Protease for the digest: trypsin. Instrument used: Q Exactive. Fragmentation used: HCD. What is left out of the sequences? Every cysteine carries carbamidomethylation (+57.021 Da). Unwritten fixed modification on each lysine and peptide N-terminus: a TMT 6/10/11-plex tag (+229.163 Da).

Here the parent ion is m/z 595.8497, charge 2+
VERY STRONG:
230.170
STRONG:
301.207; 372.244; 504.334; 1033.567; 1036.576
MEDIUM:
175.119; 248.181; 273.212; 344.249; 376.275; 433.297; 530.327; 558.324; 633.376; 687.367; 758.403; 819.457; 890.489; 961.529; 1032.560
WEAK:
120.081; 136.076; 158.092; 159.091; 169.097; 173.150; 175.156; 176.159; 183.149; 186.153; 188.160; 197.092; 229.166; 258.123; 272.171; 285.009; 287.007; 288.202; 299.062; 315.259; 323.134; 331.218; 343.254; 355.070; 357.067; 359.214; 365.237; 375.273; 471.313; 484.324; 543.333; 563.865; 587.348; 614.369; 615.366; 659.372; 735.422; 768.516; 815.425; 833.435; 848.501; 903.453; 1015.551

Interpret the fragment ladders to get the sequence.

The precursor, m/z 595.8497 with charge state 2+, has neutral mass 1189.685 Da.

The y ions, taken from the C-terminus, build up from water plus a proton (19.018):
y1 376.275: +357.257 = K(+229.16)
y2 433.297: +57.022 = G
y3 504.334: +71.037 = A
y4 633.376: +129.042 = E
y5 819.457: +186.081 = W
y6 890.489: +71.032 = A
MH+ - last y ion: 300.20 = A with the terminal +229.16

Stepping through the b ions from the N-terminus, beginning from a proton (1.007):
b1 301.207: +300.200 = A with the terminal +229.16
b2 372.244: +71.037 = A
b3 558.324: +186.080 = W
b4 687.367: +129.043 = E
b5 758.403: +71.036 = A
b6 815.425: +57.022 = G
From the end of the b ladder to the whole peptide (MH+, less water): 357.26 = K(+229.16)

matched_peptide = AAWEAGK; calculated_mass = 1189.686 Da.

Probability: 0.99
Interpreted peaks:
- 376.275: y1
- 433.297: y2
- 504.334: y3
- 633.376: y4
- 819.457: y5
- 890.489: y6
- 301.207: b1
- 372.244: b2
- 558.324: b3
- 687.367: b4
- 758.403: b5
- 815.425: b6
- 615.366: y4-H2O
- 273.212: a1
- 344.249: a2
- 530.327: a3
- 659.372: a4
- 258.123: internal-AW
- 159.091: imm. W
- 230.170: cleaved tag